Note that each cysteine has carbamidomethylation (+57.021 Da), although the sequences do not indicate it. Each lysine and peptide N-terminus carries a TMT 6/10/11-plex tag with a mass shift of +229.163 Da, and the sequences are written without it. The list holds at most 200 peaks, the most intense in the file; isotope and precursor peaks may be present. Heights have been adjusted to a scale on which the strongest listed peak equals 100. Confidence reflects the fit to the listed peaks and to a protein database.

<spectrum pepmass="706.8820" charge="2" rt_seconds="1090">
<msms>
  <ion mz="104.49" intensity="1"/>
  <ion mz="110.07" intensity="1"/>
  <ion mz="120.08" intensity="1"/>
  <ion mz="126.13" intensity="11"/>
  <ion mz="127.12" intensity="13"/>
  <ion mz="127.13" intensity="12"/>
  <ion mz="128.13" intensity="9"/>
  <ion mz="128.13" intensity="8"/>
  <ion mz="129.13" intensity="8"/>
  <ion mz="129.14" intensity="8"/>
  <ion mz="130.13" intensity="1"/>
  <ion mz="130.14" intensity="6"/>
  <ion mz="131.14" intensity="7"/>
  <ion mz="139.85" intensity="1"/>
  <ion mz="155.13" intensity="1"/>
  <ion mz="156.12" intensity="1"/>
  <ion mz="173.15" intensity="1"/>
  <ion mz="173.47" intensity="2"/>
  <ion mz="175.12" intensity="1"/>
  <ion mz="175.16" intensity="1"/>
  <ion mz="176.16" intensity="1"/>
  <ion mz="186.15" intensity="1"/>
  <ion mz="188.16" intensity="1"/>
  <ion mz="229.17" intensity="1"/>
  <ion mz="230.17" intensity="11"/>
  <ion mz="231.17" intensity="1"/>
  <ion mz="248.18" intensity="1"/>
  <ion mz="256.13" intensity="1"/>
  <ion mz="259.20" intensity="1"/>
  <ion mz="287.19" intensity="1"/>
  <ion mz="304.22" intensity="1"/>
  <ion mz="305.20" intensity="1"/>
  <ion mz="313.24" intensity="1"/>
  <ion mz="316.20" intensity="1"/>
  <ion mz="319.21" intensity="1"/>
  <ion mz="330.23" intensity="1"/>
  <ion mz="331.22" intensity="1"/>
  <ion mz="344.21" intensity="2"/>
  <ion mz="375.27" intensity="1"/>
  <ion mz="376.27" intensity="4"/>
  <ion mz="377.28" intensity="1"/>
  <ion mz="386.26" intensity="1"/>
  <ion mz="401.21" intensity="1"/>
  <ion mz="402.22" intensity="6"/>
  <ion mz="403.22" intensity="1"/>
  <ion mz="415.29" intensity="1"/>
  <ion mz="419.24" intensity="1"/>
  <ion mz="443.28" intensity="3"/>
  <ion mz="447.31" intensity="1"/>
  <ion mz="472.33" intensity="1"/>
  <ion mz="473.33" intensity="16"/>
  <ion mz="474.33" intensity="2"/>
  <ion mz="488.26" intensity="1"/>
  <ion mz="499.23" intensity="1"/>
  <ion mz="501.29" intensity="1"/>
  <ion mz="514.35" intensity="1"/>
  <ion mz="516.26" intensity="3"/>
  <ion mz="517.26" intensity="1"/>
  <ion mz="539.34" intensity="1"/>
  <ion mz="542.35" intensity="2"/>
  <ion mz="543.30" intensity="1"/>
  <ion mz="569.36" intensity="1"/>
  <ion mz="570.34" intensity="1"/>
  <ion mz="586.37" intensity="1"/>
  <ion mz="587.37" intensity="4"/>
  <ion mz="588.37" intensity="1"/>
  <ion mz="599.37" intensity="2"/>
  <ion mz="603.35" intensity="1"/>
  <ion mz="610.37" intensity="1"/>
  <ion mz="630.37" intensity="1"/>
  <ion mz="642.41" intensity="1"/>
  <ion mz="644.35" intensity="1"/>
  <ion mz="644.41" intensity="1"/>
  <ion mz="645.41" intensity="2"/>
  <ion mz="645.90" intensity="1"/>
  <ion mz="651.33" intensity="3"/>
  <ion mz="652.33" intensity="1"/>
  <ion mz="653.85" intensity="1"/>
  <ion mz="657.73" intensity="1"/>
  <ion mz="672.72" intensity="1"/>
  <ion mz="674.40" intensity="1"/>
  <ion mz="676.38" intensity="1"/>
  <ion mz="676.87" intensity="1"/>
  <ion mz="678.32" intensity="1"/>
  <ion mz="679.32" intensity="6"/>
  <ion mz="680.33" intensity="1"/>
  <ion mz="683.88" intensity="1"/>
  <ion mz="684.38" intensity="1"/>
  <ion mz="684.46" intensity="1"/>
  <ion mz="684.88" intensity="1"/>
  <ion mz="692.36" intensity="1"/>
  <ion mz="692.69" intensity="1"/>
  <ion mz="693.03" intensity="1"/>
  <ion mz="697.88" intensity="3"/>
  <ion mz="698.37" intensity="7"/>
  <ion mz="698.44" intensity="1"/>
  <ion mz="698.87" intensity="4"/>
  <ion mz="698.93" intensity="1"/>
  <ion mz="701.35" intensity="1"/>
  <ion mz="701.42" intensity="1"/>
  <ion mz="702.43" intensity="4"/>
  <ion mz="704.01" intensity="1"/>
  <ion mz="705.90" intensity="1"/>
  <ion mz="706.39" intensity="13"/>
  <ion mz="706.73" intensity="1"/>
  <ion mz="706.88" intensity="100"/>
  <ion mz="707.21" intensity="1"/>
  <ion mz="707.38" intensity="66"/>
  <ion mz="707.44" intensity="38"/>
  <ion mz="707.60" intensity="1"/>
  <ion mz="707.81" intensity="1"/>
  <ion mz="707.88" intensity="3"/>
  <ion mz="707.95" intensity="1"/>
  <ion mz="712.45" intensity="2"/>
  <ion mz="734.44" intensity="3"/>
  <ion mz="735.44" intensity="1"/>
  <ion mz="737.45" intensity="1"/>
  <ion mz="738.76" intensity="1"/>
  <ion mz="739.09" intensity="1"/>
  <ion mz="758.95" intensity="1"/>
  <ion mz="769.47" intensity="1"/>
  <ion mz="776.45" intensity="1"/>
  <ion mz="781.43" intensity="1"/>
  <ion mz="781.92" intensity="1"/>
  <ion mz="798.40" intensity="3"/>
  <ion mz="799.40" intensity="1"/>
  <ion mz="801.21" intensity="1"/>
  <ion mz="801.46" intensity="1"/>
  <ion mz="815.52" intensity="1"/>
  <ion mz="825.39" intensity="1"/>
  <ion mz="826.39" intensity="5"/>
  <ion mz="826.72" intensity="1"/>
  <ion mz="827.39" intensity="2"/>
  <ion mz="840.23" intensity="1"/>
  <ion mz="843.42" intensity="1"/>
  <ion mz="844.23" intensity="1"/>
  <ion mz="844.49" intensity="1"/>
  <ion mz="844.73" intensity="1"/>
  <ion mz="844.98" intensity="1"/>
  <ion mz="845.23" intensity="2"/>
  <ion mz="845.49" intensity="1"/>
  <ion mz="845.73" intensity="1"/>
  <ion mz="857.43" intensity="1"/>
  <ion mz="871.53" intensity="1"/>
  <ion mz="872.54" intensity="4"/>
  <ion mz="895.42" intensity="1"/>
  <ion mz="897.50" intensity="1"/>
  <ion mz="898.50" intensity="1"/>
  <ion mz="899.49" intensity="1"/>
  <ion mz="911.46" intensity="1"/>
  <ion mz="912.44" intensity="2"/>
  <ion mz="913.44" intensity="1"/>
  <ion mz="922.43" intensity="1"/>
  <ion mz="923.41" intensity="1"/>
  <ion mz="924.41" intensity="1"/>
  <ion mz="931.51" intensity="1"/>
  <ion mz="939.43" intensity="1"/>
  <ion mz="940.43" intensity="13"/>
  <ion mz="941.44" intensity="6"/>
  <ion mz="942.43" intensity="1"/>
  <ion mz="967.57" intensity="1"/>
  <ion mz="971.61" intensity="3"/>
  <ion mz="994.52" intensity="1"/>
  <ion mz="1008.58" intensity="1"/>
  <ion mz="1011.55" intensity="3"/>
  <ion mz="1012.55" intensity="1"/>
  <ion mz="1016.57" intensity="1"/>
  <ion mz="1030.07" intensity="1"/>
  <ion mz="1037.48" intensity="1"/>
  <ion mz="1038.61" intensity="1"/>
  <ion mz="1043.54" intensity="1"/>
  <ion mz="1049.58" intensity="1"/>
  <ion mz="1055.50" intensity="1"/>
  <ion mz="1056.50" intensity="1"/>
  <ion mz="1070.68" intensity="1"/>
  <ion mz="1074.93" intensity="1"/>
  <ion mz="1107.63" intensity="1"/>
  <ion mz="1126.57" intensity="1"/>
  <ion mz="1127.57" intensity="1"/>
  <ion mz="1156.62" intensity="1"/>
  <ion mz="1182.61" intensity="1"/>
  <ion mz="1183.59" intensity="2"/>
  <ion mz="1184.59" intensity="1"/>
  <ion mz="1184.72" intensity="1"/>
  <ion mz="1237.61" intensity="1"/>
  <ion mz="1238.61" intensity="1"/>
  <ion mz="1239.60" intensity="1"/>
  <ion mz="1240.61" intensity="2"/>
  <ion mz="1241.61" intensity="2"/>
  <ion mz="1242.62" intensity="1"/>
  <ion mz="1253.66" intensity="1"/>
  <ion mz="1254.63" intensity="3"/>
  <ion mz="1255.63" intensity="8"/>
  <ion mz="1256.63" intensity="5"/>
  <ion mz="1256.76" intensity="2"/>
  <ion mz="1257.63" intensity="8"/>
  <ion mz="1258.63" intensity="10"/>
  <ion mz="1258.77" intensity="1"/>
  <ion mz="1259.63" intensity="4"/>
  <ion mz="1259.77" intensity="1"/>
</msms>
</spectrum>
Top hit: GDNYFNPK
How sure: 99%
Modified residues: only the fixed ones
Molecular formula: C59[13C]8H99N13[15N]2O18
Mass error: -0.5 ppm
Matched intensity: 67%
Cleavages seen: 7 of 7
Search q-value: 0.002
Protein: Elongation factor 2 (CTHT_0033570, G0S5T7)
Position in protein: 248-255
Organism: Chaetomium thermophilum
Observed mass: 1411.749 Da
Peptide ends: one end was not made by the enzyme
Fragment ions: 376.27 y1, 473.33 y2, 587.37 y3, 734.44 y4, 897.50 y5, 1011.55 y6, 1126.57 y7, 287.19 b1, 402.22 b2, 516.26 b3, 679.32 b4, 826.39 b5, 940.43 b6, 1037.48 b7, 569.36 y3-H2O, 570.34 y3-NH3, 994.52 y6-NH3, 499.23 b3-NH3, 922.43 b6-H2O, 923.41 b6-NH3, 259.20 a1, 488.26 a3, 651.33 a4, 798.40 a5, 912.44 a6, 697.88 p-H2O^2, 698.37 p-NH3^2, 706.88 p^2, 120.08 immonium F, 230.17 intact tag, 126.13 tag reporter, 127.12 tag reporter, 127.13 tag reporter, 128.13 tag reporter, 128.13 tag reporter, 129.13 tag reporter, 129.14 tag reporter, 130.13 tag reporter, 130.14 tag reporter, 131.14 tag reporter, 231.17 intact tag 13C, 377.28 y1 13C, 403.22 b2 13C, 474.33 y2 13C, 517.26 b3 13C, 588.37 y3 13C, 652.33 a4 13C, 680.33 b4 13C, 698.87 p-NH3^2 13C, 707.38 p^2 13C, 735.44 y4 13C, 799.40 a5 13C, 827.39 b5 13C, 898.50 y5 13C, 913.44 a6 13C, 924.41 b6-NH3 13C, 941.44 b6 13C, 1012.55 y6 13C, 1127.57 y7 13C

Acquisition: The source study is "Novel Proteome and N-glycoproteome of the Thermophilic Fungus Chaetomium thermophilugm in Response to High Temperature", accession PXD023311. Taxonomy: Thermochaetoides thermophila. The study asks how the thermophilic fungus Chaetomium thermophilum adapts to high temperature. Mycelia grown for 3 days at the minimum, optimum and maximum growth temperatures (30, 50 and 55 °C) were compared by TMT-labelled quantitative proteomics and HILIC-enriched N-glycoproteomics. Conditions of this sample: strain: CGMCC 3.17990; material: mycelium; medium: CCM medium; time: 3 days growth; temperature: 30, 50 and 55 °C mixed in one TMT set; fraction: 4. Proteins were cut into peptides with trypsin. The peptide ions were fragmented by HCD; the mass spectrometer was Q Exactive Plus.